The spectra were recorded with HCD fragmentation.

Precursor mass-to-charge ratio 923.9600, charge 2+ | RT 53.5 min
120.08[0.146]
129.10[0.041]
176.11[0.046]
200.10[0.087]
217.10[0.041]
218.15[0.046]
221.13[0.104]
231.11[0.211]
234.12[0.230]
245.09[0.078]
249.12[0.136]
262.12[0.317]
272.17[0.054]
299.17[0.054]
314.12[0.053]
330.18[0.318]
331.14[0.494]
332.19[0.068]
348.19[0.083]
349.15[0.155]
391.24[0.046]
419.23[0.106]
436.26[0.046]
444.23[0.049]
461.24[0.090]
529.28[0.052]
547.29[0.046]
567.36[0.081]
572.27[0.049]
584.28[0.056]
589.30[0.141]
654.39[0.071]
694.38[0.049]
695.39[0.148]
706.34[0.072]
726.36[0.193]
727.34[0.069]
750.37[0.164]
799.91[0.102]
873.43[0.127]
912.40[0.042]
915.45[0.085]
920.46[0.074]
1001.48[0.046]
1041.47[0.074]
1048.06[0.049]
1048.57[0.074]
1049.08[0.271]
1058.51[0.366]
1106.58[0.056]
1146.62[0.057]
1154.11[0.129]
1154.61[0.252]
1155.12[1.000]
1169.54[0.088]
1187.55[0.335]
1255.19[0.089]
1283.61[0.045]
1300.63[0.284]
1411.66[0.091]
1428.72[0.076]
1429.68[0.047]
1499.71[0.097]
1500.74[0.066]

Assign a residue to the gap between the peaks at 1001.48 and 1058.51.
The two peaks differ by 57.03; this matches glycine (G), residue mass 57.02.

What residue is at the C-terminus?
K, lysine.

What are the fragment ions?
218.15 y2
332.19 y3
461.24 y4
589.30 y5
726.36 y6
873.43 y7
1001.48 y8
1058.51 y9
1187.55 y10
1300.63 y11
750.37 y13(2+)
799.91 y14(2+)
249.12 b2
348.19 b3
419.23 b4
547.29 b5
129.10 y1-H2O
572.27 y5-NH3
1041.47 y9-NH3
1169.54 y10-H2O
1283.61 y11-NH3
1411.66 y12-NH3
706.34 y12-NH3(2+)
231.11 b2-H2O
330.18 b3-H2O
529.28 b5-H2O
221.13 a2
391.24 a4
915.45 p-NH3(2+)
200.10 AQ internal
299.17 VAQ internal
120.08 F immonium

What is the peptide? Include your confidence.
- FTVAQLEGQFHQENAK (prob. 99%)

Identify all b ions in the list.
b2, b3, b4 and b5.

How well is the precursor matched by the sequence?
The computed m/z is 923.9578; the error is therefore +2.4 ppm.